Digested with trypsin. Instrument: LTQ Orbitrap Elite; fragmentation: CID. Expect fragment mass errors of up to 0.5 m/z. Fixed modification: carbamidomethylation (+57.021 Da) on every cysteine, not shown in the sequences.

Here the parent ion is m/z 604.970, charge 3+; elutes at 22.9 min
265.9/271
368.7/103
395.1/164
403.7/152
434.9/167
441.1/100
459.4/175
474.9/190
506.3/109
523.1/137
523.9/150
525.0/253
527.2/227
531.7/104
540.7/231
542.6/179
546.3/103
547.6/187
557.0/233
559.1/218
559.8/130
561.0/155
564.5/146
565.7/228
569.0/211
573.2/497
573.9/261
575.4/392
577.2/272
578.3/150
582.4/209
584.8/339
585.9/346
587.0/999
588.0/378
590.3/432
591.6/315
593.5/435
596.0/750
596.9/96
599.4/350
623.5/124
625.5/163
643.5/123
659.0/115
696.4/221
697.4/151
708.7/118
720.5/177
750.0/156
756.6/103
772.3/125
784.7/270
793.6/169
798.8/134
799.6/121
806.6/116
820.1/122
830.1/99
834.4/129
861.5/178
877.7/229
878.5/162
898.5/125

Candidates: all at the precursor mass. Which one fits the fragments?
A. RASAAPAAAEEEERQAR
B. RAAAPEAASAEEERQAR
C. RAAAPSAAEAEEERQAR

Best fit: A
b and y ion matches: 13 for A, 10 for B and 11 for C.

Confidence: 0.99
Ions assigned: 523.9: y8++; 750.0: y14++; 793.6: y15++ +S; 696.4: b8; 720.5: b14++; 820.1: b16++ or y16-H2O++; 599.4: precursor-H2O+++